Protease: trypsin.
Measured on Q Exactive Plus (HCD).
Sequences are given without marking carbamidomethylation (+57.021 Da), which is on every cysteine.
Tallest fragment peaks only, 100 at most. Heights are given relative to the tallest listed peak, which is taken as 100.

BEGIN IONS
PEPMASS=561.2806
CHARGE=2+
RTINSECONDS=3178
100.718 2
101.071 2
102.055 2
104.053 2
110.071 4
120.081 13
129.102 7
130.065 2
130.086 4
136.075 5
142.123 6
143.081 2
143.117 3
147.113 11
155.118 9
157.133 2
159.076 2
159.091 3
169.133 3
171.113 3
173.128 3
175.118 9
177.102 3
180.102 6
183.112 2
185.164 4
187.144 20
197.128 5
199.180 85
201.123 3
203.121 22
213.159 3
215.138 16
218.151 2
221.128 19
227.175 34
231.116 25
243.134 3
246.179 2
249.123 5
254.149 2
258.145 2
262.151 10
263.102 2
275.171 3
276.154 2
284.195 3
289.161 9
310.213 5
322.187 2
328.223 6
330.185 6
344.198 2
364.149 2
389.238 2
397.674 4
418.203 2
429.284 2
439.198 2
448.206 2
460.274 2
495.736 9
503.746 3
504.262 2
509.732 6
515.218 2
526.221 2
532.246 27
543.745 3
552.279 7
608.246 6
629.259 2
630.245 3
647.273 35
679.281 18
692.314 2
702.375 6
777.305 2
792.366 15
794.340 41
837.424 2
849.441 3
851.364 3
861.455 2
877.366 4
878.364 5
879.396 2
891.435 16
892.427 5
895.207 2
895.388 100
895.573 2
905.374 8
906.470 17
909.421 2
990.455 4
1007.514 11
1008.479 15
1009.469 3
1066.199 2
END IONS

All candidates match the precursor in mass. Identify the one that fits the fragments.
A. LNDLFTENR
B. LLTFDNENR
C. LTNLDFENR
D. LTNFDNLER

B: LLTFDNENR.

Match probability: 0.99
Annotation: 102.06 immonium E, 120.08 immonium F, 175.12 y(1), 187.14 internal LT-CO, 197.13 internal LT-H2O, 199.18 a(2), 215.14 internal LT, 221.13 internal TF-CO, 227.18 b(2), 249.12 internal TF, 263.10 internal FD, 289.16 y(2), 310.21 b(3)-H2O, 328.22 b(3), 364.15 internal TFD, 397.67 y(6)++, 418.20 y(3), 495.74 y(8)-H2O++, 515.22 y(4)-NH3, 532.25 y(4), 552.28 prec-H2O++, 629.26 y(5)-H2O, 630.25 y(5)-NH3, 647.27 y(5), 794.34 y(6), 878.36 y(7)-NH3, 895.39 y(7), 990.46 y(8)-H2O, 1008.48 y(8)